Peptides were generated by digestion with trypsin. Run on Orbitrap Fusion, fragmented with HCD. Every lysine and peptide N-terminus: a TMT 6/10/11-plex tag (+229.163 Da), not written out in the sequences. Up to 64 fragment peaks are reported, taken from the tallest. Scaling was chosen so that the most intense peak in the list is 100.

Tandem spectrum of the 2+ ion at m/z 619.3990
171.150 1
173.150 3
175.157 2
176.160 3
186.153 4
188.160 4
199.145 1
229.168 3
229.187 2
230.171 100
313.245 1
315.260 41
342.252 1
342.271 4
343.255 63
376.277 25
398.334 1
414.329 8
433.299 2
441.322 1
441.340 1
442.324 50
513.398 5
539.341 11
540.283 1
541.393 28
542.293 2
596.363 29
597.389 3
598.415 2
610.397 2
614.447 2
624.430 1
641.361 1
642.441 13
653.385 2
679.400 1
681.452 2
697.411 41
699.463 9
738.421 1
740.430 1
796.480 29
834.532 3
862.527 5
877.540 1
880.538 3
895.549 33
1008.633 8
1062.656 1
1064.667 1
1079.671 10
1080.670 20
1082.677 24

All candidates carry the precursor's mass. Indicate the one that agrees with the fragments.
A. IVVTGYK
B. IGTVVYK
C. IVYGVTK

A - IVVTGYK. A count of matched b and y ions gives 12 for A, 6 for B and 6 for C.

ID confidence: 99%
Fragment ions:
* 171.150 = VV-28 internal
* 199.145 = VV internal
* 230.171 = cleaved tag
* 315.260 = a1
* 343.255 = b1
* 376.277 = y1
* 414.329 = a2
* 442.324 = b2
* 513.398 = a3
* 539.341 = y2
* 541.393 = b3
* 596.363 = y3
* 610.397 = p-18^2
* 614.447 = a4
* 624.430 = b4-18
* 642.441 = b4
* 679.400 = y4-18
* 681.452 = b5-18
* 697.411 = y4
* 699.463 = b5
* 796.480 = y5
* 834.532 = a6
* 862.527 = b6
* 877.540 = y6-18
* 895.549 = y6